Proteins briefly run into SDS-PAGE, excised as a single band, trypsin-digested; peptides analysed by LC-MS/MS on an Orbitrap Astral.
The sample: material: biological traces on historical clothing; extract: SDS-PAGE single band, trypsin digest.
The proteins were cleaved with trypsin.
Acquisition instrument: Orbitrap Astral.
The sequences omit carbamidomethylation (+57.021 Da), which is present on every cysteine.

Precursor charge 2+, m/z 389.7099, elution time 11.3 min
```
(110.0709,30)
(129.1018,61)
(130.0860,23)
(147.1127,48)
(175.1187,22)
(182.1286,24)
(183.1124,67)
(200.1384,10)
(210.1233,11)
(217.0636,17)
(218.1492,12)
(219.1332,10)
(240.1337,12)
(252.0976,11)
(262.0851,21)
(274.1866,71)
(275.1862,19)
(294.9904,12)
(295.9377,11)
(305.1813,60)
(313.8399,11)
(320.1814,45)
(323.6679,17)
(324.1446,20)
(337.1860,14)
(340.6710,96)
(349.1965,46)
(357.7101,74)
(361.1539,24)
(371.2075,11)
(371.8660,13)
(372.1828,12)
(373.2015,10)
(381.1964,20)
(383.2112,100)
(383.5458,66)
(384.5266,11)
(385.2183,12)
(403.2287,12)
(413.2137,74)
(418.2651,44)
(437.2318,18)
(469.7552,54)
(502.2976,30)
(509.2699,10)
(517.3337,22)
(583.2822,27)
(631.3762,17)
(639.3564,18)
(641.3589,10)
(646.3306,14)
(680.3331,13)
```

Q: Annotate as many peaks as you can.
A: 147.1127 = y1 | 218.1492 = y2 | 305.1813 = y3 | 418.2651 = y4 | 517.3337 = y5 | 631.3762 = y6 | 262.0851 = b2 | 361.1539 = b3 | 129.1018 = y1-H2O | 130.0860 = y1-NH3 | 200.1384 = y2-H2O | 357.7101 = prec-CH4SO^2+ | 381.1964 = prec-NH3^2+

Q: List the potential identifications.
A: M[Oxidation]NVISAK 0.99

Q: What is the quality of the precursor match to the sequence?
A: m/z calculated: 389.7100. Resulting error: -0.3 ppm.

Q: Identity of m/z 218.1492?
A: m/z: 218.1492 | Ion: y2 | Description: the last 2 residues (AK), charge 1+

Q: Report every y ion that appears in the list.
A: y1, y2, y3, y4, y5 and y6.